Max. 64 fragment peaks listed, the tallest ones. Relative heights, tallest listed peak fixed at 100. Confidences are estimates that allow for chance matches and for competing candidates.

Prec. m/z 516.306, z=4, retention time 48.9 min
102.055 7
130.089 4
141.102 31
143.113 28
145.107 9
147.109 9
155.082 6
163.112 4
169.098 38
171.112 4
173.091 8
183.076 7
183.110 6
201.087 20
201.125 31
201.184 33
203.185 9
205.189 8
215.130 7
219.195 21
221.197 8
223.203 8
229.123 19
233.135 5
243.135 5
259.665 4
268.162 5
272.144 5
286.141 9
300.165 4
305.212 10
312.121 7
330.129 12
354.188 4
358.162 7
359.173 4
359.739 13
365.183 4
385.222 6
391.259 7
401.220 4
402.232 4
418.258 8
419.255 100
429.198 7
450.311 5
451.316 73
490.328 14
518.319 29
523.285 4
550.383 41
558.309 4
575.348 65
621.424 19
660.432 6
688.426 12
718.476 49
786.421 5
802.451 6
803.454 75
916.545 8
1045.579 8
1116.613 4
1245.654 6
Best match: [iTRAQ8plex]-NVGLDIEAEVPAVK[iTRAQ8plex]
Confidence: very high, 99%
Next best: none close
Monoisotopic mass: 2061.1931 Da | Protein match: T-complex protein 1 subunit theta (CCT8, P50990) | Order not shown by the fragments: none
Fragment assignments:
Imm-E: 102.055
internal PA-CO: 141.102
internal PA: 169.098
internal GL: 171.112
internal EA-CO: 173.091
internal EA-H2O: 183.076
internal EA: 201.087
internal IE: 243.135
internal VPA: 268.162
internal GLD: 286.141
whole tag: 305.212
internal EAE: 330.129
internal DIE: 358.162
y4++: 359.739
a1: 391.259
b1: 419.255
internal DIEA: 429.198
y1: 451.316
a2: 490.328
b2: 518.319
y2: 550.383
b3-NH3: 558.309
b3: 575.348
y3: 621.424
a4: 660.432
b4: 688.426
y4: 718.476
b5-NH3: 786.421
b5: 803.454
b6: 916.545
b7: 1045.579
b8: 1116.613
b9: 1245.654

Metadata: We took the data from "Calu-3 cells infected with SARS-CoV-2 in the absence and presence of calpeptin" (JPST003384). Biological source: Homo sapiens. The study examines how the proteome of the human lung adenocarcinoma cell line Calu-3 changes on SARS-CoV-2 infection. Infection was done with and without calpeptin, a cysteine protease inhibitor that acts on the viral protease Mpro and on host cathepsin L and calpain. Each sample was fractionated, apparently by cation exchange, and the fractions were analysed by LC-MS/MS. The sample: strain: Calu-3; material: cells. The digesting enzyme was trypsin. Spectrometer: TripleTOF 5600.